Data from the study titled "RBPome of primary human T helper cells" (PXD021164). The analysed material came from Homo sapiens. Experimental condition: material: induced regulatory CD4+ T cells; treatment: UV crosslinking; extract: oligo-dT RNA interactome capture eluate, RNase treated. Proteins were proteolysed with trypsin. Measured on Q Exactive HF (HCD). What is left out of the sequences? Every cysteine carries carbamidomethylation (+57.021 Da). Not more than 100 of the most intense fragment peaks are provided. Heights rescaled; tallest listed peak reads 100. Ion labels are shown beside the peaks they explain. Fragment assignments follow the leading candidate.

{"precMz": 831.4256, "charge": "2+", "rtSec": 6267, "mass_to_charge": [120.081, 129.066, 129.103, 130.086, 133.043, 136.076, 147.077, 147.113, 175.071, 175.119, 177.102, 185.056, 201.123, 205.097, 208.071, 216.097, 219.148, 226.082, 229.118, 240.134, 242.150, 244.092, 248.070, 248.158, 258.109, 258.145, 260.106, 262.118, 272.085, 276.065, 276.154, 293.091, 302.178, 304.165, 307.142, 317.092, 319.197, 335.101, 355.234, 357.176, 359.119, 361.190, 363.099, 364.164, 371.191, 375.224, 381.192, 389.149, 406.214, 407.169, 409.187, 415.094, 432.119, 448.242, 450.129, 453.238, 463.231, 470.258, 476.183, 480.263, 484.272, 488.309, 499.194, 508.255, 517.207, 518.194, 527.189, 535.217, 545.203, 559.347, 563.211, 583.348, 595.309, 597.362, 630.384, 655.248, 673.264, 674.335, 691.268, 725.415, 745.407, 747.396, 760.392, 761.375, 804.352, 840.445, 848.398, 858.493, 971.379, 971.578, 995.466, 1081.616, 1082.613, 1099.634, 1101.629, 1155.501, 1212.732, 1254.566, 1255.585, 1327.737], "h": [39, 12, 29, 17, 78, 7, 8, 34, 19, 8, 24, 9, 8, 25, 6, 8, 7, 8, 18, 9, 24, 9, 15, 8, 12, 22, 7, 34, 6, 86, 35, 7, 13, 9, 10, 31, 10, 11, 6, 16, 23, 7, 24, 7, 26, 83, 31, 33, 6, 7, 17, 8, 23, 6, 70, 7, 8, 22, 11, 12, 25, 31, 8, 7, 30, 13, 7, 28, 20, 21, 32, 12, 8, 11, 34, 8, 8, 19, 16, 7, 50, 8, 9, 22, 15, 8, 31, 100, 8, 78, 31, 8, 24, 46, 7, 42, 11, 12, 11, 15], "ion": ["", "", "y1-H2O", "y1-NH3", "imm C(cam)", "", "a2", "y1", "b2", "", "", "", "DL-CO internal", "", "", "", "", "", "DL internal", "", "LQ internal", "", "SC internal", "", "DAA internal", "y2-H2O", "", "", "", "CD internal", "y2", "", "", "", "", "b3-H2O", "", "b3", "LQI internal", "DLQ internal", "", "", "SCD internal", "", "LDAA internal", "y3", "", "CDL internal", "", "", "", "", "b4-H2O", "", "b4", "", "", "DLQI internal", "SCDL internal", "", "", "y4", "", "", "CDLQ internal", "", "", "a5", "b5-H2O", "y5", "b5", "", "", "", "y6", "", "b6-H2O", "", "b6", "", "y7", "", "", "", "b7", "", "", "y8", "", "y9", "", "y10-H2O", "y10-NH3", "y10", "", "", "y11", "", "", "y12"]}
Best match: SSCDLQILDAAIVEK (99%)
Mods: only the fixed ones
Chemical formula: C70H120N18O26S
Calculated monoisotopic mass: 1660.8342 Da
Backbone bonds with an ion: 13 of 14
Taxon: Homo sapiens
Precursor neutral mass: 1660.837 Da
Residues whose order the peaks leave open: none
Apparently also in the isolation window: GFGFVCFSSPEEATK (2+), giving 205.097: b2, 248.158: y2, 262.118: b3, 319.197: y3, 409.187: b4, 448.242: y4, 508.255: b5, 674.335: y6, 848.398: y8, 995.466: y9, 1155.501: y10, 1254.566: y11